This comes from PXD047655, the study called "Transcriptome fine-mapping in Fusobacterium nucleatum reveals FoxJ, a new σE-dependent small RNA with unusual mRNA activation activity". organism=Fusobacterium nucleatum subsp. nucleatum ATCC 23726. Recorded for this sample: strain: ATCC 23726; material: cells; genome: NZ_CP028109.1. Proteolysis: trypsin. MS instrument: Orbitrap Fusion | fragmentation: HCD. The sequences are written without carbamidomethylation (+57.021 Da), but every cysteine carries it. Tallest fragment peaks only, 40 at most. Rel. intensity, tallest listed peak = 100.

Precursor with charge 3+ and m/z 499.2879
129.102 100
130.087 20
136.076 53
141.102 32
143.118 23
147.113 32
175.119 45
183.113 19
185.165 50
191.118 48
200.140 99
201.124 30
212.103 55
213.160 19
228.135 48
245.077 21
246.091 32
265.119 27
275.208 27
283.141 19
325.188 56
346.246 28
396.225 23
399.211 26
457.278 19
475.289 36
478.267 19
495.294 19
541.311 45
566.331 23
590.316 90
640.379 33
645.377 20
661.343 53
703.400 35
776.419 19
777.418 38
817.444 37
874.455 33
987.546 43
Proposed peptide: APNLLGLNIDEAKK - 99%
Mods: none | Formula: C66H114N18O21 | Calculated mass: 1494.8406 Da | Precursor mass error: +0.9 ppm | Matched intensity: 43% | Bonds covered: 11 of 13 | Organism: Fusobacterium nucleatum
What each peak is: 147.113: y1, 275.208: y2, 346.246: y3, 475.289: y4, 590.316: y5, 703.400: y6, 817.444: y7, 987.546: y9, 283.141: b3, 396.225: b4, 566.331: b6, 129.102: y1-H2O, 130.087: y1-NH3, 457.278: y4-H2O, 141.102: a2, 325.188: internal-PNL, 495.294: internal-PNLLG